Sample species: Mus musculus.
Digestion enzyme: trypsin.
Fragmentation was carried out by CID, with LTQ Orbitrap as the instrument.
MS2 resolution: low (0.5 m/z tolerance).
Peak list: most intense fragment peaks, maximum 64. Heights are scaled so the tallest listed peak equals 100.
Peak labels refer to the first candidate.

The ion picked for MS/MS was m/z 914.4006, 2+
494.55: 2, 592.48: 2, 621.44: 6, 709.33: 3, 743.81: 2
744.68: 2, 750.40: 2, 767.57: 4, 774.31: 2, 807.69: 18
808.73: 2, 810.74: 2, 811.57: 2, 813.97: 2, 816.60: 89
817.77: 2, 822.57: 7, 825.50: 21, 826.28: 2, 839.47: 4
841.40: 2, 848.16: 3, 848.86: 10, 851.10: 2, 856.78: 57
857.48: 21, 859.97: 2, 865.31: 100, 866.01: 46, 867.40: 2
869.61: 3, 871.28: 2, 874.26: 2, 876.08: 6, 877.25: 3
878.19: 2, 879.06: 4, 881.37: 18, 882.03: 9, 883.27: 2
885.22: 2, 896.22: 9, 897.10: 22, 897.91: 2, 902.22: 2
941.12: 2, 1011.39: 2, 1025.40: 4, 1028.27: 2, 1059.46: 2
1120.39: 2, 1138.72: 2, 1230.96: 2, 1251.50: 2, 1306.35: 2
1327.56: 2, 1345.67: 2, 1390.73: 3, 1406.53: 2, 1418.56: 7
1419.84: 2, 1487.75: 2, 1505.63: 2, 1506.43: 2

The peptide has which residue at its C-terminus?
It is arginine (R).

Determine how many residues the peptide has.
Its length is 14 residues.

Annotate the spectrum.
621.44 (y5), 1025.40 (y8), 1418.56 (y11), 857.48 (y13^2), 1487.75 (y12-98), 848.86 (y13-18^2 or y13-17^2), 865.31 (prec-98^2)

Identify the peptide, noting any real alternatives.
NKS(ph)S(ph)LLFKESEETR (very high)